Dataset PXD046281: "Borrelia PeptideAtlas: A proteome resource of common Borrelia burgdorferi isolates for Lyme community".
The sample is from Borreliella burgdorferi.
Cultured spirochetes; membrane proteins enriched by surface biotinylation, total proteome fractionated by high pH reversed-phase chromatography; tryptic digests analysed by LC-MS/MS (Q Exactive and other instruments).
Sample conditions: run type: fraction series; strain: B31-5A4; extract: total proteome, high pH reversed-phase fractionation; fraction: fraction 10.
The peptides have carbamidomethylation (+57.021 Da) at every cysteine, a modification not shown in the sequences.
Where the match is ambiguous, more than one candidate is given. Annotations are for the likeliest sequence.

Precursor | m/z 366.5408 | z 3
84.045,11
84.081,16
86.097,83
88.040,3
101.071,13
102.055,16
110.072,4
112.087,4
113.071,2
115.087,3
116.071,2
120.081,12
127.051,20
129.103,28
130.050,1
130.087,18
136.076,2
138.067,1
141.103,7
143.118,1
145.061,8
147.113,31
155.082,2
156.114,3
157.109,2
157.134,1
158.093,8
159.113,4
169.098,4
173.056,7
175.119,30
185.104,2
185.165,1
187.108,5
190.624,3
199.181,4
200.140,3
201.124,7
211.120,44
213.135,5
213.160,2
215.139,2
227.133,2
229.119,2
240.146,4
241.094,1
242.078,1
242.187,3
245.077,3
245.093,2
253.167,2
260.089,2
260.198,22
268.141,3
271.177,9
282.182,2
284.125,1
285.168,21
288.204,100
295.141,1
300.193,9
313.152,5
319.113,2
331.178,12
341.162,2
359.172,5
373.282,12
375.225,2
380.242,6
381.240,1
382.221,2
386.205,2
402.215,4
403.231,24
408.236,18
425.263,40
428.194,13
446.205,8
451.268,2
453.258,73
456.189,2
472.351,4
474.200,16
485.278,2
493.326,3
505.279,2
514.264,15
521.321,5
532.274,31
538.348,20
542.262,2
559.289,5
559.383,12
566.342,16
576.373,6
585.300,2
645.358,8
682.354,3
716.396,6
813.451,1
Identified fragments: y1 +R (175.119) | y2 +L (288.204) | y3 +H (425.263) | y3++ (213.135) | y4 +I (538.348) | y1-H2O (157.109) | y1-NH3 (158.093) | y2-NH3 (271.177) | y3-NH3 (408.236) | y4-NH3 (521.321) | b4-H2O (542.262) | immonium E-H2O (84.045) | immonium K-NH3 (84.081) | immonium L/I (86.097) | immonium E (102.055) | immonium H (110.072) | immonium R-NH3 (112.087) | immonium Y (136.076)
Peptide candidates:
  (ac)-YEPKIHLR	very high, 98%
Modified residues: acetylation on the N-terminus | Calculated monoisotopic mass: 1096.6029 Da | Error: -2.1 ppm | Explained intensity: 37% | Bonds covered: 4 of 7 | Precursor neutral mass: 1096.601 Da | Stretches of unproven order: Y1-K4